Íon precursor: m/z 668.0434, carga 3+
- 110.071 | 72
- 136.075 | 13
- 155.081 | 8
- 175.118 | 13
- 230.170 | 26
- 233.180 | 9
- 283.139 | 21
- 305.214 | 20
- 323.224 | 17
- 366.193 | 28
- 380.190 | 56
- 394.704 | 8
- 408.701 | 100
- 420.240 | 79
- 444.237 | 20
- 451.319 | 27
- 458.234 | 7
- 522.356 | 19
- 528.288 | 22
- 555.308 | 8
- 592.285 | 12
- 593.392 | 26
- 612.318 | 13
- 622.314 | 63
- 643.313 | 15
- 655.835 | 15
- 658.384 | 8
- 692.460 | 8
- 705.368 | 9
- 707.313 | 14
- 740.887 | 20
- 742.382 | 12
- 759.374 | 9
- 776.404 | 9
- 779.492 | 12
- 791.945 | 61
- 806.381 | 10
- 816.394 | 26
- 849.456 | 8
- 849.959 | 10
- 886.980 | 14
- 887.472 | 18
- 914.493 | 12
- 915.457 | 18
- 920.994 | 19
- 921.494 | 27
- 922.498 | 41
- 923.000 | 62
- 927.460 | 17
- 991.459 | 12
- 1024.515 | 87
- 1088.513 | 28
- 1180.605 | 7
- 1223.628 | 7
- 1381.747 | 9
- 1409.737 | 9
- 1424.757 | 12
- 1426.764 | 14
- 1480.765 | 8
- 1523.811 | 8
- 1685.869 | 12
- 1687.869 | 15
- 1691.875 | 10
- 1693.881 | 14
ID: [TMTpro]-DVRQQYESVAAK[TMTpro]
Reliability: 0.99
Chemical formula: C75[13C]14H146N20[15N]4O27 | Calculated monoisotopic mass: 2001.1140 Da | Matched intensity: 27% | From protein: Vimentin (VIM, P08670) | Residues: 271-282 | Neutral mass: 2001.108 Da
Assignments:
136.075 → imm(Y)
305.214 → tag ion
420.240 → b1
451.319 → y1
522.356 → y2
593.392 → y3
612.318 → b7++
655.835 → b8++
658.384 → b3-NH3
692.460 → y4
705.368 → b9++
740.887 → b10++
776.404 → b11++
779.492 → y5
791.945 → y11++
914.493 → b5-NH3
1223.628 → b7
1409.737 → b9
1480.765 → b10

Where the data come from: The sample derives from Homo sapiens. Proteins were subjected to digestion with trypsin. Spectra from Orbitrap Exploris 480, fragmentation method HCD.